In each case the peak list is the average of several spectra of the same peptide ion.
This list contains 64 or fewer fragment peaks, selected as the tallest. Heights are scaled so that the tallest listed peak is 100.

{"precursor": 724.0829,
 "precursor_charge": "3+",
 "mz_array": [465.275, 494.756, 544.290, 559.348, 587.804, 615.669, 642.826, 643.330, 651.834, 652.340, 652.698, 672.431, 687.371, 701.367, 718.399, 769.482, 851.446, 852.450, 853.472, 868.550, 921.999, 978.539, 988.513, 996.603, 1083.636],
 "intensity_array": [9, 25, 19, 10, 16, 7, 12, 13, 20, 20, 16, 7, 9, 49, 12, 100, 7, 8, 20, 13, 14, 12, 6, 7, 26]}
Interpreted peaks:
mz,ion
559.348,y5
672.431,y6 +L
769.482,y7 +P
868.550,y8 +V
996.603,y9 +Q
1083.636,y10 +S
853.472,y16^2
921.999,y17^2 +H
978.539,y18^2 +L
652.698,y18^3
465.275,b4
851.446,b8
988.513,b9 +H
494.756,b9^2
544.290,b10^2 +V
587.804,b11^2 +S
651.834,b12^2 +Q
701.367,b13^2 +V
642.826,b12-H2O^2
718.399,prec-NH3^3
643.330,b12-H2O^2+i
652.340,b12^2+i
Top hit: TILHSIADHVSQVPLSLAIR
Estimated probability: 99%
Share of listed intensity explained: 95%
Backbone bonds with an ion: 11 of 19
Order not shown by the fragments: T1-I2, S5-D8, S16-R20

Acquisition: Species sampled: Zea mays. The fragmentation method was CID.